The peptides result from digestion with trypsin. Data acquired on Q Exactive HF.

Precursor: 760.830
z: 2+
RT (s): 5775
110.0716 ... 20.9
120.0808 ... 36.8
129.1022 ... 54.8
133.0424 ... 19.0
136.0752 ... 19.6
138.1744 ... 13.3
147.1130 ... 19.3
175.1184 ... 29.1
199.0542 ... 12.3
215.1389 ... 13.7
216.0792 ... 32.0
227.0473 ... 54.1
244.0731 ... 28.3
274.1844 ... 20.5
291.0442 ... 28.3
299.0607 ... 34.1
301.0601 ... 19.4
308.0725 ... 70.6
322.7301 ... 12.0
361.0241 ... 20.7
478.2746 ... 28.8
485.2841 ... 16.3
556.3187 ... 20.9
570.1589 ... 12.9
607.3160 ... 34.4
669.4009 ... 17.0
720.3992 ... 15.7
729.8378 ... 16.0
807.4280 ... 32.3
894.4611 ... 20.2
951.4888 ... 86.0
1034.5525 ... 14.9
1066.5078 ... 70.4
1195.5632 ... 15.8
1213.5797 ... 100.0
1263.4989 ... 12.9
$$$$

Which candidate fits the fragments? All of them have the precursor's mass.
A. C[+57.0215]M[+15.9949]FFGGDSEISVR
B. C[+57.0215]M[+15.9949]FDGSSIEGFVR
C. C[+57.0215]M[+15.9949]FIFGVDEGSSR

Select B (C[+57.0215]M[+15.9949]FDGSSIEGFVR). Matching the b and y ions to the spectrum gives 5 for A, 12 for B and 4 for C.

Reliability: confident, 99%
Identified fragments: Imm-F at 120.0808 | a1 at 133.0424 | y1 at 175.1184 | b2-CH4SO at 244.0731 | y2 at 274.1844 | b2 at 308.0725 | y4 at 478.2746 | b4 at 570.1589 | y5 at 607.3160 | y6 at 720.3992 | y7 at 807.4280 | y8 at 894.4611 | y9 at 951.4888 | y10 at 1066.5078 | y11-H2O at 1195.5632 | y11 at 1213.5797